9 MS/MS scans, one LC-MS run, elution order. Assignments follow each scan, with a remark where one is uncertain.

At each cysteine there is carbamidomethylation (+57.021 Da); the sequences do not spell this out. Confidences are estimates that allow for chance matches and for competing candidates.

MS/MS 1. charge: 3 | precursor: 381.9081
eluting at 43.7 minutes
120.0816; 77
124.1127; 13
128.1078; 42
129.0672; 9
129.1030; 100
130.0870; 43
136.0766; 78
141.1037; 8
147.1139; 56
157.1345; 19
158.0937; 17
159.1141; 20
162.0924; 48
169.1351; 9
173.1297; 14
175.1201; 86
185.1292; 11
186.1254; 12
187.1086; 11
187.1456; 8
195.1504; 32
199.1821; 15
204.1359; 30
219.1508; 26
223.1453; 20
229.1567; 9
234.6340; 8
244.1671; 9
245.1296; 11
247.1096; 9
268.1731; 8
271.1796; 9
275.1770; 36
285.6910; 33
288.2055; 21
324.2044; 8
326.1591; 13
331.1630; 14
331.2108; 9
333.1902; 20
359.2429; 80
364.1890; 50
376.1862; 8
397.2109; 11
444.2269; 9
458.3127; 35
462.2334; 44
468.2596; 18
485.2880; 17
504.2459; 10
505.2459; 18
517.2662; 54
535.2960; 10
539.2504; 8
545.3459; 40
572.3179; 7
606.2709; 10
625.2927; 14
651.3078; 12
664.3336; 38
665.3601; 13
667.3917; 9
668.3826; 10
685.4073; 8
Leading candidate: KRAELSVALR as its M+1 isotope (very high)
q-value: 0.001; Protein match: Importin subunit alpha (101747136, A0A8R1WMV6)
Peaks accounted for:
158.0937,y1-NH3+
175.1201,y1+
234.6340,b4-NH3++
271.1796,y2-NH3+
288.2055,y2+
359.2429,y3+
458.3127,y4+
468.2596,b4-NH3+
485.2880,b4+
545.3459,y5+
667.3917,b6-H2O+
668.3826,b6-NH3+
685.4073,b6+

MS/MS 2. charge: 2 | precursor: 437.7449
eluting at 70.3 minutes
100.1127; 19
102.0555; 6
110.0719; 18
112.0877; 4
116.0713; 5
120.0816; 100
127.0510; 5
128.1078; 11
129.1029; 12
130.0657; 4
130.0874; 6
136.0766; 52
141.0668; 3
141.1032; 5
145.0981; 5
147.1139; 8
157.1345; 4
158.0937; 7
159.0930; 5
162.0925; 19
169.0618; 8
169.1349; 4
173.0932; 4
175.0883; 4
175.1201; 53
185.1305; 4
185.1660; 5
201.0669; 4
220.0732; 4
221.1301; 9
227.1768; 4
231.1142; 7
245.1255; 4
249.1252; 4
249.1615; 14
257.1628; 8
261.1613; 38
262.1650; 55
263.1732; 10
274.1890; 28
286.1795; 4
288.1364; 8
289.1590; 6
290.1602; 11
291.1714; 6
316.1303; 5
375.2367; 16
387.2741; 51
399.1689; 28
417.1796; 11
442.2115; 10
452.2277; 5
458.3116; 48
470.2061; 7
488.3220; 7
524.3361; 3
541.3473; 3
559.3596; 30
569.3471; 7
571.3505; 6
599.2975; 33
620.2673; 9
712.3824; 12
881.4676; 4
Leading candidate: [Glu->pyro-Glu]-EGFTALVR (moderate)
Peaks accounted for:
102.0555,immonium E
112.0877,immonium R-NH3
120.0816,immonium F
141.0668,a2+
145.0981,TA-CO internal
157.1345,AL-CO internal
158.0937,y1-NH3+
169.0618,b2+
173.0932,TA internal
175.1201,y1+
185.1305,AL internal
221.1301,FT-CO internal
231.1142,FT-H2O internal
249.1252,FT internal
257.1628,y2-NH3+
274.1890,y2+
286.1795,TAL internal
288.1364,a3+
316.1303,b3+
387.2741,y3+
399.1689,b4-H2O+
417.1796,b4+
458.3116,y4+
470.2061,b5-H2O+
541.3473,y5-H2O+
559.3596,y5+

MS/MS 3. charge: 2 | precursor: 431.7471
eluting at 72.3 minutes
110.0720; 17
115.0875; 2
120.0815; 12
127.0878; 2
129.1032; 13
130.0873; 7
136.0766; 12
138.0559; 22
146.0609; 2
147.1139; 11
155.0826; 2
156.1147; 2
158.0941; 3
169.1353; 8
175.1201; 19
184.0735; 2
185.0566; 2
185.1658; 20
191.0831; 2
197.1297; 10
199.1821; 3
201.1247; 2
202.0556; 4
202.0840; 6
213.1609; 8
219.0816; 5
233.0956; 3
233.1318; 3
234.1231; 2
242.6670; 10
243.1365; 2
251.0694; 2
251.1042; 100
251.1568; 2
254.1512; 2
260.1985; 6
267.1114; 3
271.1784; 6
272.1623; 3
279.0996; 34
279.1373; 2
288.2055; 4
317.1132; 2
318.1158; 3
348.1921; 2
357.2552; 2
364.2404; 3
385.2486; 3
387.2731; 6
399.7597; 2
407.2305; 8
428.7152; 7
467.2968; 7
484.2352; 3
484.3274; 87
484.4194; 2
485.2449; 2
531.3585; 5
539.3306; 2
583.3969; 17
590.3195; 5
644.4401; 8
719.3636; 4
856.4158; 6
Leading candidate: DYVPVLR as its M+1 isotope (very high)
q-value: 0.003
Peaks accounted for:
136.0766,immonium Y
158.0941,y1-NH3+
169.1353,VP-CO internal
175.1201,y1+
185.1658,VL-CO internal
197.1297,VP internal
213.1609,VL internal
242.6670,y4++
251.1042,a2+
271.1784,y2-NH3+
279.0996,b2+
288.2055,y2+
387.2731,y3+
467.2968,y4-NH3+
484.3274,y4+
583.3969,y5+

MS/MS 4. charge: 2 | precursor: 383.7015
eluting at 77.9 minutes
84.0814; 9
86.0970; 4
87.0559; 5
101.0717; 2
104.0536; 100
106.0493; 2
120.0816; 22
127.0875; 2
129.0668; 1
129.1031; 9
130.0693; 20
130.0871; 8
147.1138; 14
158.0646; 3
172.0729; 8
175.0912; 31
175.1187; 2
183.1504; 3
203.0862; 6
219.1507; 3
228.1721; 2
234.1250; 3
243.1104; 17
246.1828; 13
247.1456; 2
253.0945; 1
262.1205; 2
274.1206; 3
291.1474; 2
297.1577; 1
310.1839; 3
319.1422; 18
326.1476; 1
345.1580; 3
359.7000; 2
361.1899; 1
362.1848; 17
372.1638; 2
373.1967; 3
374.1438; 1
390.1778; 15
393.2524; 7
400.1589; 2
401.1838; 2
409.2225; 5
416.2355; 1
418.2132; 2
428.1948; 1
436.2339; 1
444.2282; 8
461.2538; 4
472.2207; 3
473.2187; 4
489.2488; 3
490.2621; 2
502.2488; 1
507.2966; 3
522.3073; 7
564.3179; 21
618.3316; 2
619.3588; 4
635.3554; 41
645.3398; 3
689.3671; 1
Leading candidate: MAGNFVK (very high)
Precursor mass error: +5.3 ppm; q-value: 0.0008
Peaks accounted for:
84.0814,immonium K-NH3
87.0559,immonium N
101.0717,AG-CO internal
104.0536,immonium M
120.0816,immonium F
129.0668,AG internal
129.1031,y1-H2O+
130.0871,y1-NH3+
147.1138,y1+
172.0729,GN internal
175.0912,a2+
203.0862,b2+
219.1507,FV-CO internal
228.1721,y2-H2O+
234.1250,NF-CO internal
243.1104,AGN internal
246.1828,y2+
247.1456,FV internal
262.1205,NF internal
319.1422,GNF internal
361.1899,NFV internal
390.1778,AGNF internal
393.2524,y3+
418.2132,GNFV internal
507.2966,y4+
564.3179,y5+
618.3316,y6-NH3+
635.3554,y6+

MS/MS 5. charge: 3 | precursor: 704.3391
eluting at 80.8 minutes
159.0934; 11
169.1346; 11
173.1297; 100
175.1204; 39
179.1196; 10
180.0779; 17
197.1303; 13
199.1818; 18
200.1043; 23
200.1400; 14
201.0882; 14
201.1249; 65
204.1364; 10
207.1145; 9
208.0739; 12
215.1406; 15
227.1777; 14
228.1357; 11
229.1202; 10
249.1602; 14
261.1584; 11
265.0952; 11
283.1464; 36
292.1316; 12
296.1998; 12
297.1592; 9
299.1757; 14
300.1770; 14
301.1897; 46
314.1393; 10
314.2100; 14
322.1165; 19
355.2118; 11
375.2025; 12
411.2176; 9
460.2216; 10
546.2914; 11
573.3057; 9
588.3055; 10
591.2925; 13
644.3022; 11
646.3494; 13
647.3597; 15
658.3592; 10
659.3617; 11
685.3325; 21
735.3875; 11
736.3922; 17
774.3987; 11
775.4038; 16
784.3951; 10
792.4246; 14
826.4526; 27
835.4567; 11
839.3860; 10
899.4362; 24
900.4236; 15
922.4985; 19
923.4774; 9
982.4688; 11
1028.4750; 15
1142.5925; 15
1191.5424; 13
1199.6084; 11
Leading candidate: SLLTVEQM[Oxidation]YEDVSQDHAK as its M+2 isotope (high)
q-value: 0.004; Protein match: Ubiquitin-like-conjugating enzyme ATG3 (100216351, B7TYK4)
Peaks accounted for:
173.1297,a2+
200.1400,y2-H2O+
201.1249,b2+
296.1998,b3-H2O+
314.2100,b3+
355.2118,y3+
685.3325,y6+
784.3951,y7+
899.4362,y8+
1028.4750,y9+
1191.5424,y10+

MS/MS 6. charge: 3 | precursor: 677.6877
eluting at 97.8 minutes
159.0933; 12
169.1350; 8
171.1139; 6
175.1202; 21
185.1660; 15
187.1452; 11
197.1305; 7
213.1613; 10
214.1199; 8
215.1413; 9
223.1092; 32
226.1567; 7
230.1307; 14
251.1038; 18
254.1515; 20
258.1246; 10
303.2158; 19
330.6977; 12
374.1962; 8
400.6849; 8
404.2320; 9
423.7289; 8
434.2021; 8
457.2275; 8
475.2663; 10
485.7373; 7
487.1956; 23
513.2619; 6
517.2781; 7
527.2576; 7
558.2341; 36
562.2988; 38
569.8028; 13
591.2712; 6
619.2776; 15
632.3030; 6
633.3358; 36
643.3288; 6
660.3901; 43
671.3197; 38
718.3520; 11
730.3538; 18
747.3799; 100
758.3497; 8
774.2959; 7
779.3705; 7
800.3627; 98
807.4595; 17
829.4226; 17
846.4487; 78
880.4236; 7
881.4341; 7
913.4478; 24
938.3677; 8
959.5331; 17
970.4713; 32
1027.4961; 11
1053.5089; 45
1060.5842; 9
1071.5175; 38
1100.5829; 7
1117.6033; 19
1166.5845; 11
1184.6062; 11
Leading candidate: ERN[Deamidated]DALELGAIVNASGDRK as its M+2 isotope (high)
Protein match: 30K protein 25 (101746745, H9B458)
Peaks accounted for:
303.2158,y2+
374.1962,y7++
423.7289,y8++
475.2663,y4+
562.2988,y5+
633.3358,y6+
730.3538,y7-NH3+
747.3799,y7+
829.4226,y8-NH3+
846.4487,y8+
959.5331,y9+
1166.5845,b11-NH3+

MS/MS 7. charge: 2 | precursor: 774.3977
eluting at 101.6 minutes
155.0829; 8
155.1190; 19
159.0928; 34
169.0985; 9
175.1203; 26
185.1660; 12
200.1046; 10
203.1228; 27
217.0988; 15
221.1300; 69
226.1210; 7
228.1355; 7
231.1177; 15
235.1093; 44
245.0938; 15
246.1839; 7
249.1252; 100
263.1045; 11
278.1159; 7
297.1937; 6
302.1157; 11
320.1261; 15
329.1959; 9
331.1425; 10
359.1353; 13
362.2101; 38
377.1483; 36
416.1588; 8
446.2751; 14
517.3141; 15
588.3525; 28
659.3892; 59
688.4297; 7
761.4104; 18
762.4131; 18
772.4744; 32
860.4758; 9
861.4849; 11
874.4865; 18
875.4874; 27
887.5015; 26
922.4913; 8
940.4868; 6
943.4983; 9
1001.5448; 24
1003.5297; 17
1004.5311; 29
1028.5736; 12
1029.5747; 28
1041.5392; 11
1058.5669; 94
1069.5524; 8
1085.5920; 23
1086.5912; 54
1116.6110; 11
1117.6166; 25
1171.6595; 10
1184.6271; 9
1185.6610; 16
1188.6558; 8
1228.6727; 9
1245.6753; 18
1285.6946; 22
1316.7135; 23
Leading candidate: [Acetyl]-GYGGLGNDIAAASALR (moderate)
Peaks accounted for:
175.1203,y1+
228.1355,GGL internal
235.1093,a2+
245.0938,b2-H2O+
263.1045,b2+
278.1159,YGG internal
302.1157,b3-H2O+
320.1261,b3+
359.1353,b4-H2O+
377.1483,b4+
446.2751,y4+
517.3141,y5+
588.3525,y6+
659.3892,y7+
772.4744,y8+
887.5015,y9+
1001.5448,y10+
1041.5392,y11-NH3+
1058.5669,y11+
1171.6595,y12+
1228.6727,y13+
1285.6946,y14+

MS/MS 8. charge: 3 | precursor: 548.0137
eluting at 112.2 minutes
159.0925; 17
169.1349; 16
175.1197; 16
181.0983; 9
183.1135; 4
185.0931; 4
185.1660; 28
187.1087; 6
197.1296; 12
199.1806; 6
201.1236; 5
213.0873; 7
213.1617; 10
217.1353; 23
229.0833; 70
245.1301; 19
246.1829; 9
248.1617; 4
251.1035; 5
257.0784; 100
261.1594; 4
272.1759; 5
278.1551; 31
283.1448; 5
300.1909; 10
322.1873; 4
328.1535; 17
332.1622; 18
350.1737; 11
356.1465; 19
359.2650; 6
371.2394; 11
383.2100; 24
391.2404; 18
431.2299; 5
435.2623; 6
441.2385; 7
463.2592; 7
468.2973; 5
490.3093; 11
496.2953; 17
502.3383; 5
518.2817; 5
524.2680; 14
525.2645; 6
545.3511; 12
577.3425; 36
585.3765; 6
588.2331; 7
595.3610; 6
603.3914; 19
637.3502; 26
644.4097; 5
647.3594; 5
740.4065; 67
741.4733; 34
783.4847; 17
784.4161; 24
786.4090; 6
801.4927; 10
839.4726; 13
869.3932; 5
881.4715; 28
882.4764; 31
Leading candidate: KLIFTPTVPVWIVK as its M+1 isotope (very high)
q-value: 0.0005
Peaks accounted for:
159.0925,immonium W
169.1349,b3-H2O++
246.1829,y2+
359.2650,y3+
371.2394,y6++
490.3093,b9-H2O++
502.3383,b4+
545.3511,y4+
585.3765,b5-H2O+
603.3914,b5+
644.4097,y5+
741.4733,y6+
783.4847,b7-H2O+
801.4927,b7+

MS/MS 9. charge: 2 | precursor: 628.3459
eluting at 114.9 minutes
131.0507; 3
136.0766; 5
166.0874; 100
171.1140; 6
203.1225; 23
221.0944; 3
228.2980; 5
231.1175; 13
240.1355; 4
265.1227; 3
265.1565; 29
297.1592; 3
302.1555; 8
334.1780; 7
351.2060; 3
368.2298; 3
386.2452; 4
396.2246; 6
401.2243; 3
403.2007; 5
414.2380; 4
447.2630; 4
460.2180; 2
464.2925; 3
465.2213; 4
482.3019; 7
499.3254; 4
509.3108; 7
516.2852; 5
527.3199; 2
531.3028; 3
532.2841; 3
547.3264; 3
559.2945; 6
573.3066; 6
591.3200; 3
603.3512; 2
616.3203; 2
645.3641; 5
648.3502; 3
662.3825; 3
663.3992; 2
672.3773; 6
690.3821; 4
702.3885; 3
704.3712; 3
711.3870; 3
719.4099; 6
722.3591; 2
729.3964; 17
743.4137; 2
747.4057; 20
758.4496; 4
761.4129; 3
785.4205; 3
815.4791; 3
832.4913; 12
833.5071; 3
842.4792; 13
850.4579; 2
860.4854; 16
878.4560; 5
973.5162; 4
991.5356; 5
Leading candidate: IGVGSLYGLMVF (very high)
Precursor mass error: +7.2 ppm; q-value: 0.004
Peaks accounted for:
136.0766,immonium Y
166.0874,y1+
171.1140,b2+
203.1225,MV-CO internal
221.0944,YG internal
231.1175,MV internal
265.1565,y2+
302.1555,GLM internal
334.1780,LYG internal
386.2452,a5+
396.2246,b5-H2O+
401.2243,GLMV internal
414.2380,b5+
447.2630,LYGL internal
465.2213,YGLM internal
499.3254,a6+
509.3108,b6-H2O+
527.3199,b6+
672.3773,b7-H2O+
690.3821,b7+
719.4099,a8+
729.3964,b8-H2O+
747.4057,b8+
842.4792,b9-H2O+
860.4854,b9+
973.5162,b10-H2O+
991.5356,b10+

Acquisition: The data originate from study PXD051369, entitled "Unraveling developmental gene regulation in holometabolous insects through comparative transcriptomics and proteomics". Species sampled: Bombyx mori. The proteins were cleaved with trypsin. The mass spectrometer used was Orbitrap Exploris 480, with HCD as the fragmentation method.